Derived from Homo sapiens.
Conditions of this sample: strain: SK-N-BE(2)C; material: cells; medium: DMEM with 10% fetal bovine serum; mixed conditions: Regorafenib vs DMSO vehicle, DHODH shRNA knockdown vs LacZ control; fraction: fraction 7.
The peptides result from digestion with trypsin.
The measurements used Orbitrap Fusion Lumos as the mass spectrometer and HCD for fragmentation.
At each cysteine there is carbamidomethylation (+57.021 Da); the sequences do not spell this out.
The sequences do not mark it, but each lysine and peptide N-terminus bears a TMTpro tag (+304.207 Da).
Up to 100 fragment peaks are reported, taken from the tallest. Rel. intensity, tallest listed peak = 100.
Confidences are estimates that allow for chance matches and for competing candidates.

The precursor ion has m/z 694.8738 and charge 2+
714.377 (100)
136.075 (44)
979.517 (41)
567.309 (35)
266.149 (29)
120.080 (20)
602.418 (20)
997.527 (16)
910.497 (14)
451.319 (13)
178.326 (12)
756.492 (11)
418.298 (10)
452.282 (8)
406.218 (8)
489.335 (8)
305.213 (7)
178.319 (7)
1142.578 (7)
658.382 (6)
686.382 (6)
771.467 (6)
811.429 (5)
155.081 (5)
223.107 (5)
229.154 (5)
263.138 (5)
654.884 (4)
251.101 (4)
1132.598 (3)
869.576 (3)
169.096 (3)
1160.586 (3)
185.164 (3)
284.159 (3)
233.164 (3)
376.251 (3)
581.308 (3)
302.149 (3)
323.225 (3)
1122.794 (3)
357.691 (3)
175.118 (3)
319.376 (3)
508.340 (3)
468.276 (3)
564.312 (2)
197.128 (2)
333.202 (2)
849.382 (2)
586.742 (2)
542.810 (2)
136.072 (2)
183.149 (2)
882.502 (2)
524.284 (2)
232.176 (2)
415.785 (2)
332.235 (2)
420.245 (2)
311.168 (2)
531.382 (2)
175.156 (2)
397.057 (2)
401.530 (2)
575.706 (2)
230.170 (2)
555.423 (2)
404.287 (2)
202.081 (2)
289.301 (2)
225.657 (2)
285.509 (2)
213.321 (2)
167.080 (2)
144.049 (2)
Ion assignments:
229.154	y2 +LP
452.282	b1 +F
567.309	b2 +D
714.377	b3 +F
811.429	b4 +P
910.497	b5 +V
997.527	b6 +S
1160.586	b7 +Y
979.517	b6-H2O
1142.578	b7-H2O
686.382	a3
882.502	a5
1132.598	a7
197.128	int PV
223.107	int SY-CO
251.101	int SY
266.149	int PVS-H2O
284.159	int PVS
120.080	F immonium
136.075	Y immonium
305.213	intact tag
Call: FDFPVSYLP 99%
Chemical formula: C63[13C]7H98N10[15N]2O17; Explained intensity: 63%; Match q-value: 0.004; Source protein: Sphingomyelin phosphodiesterase 4 (SMPD4, Q9NXE4); Termini: one end was not made by the enzyme; Order not shown by the fragments: L8-P9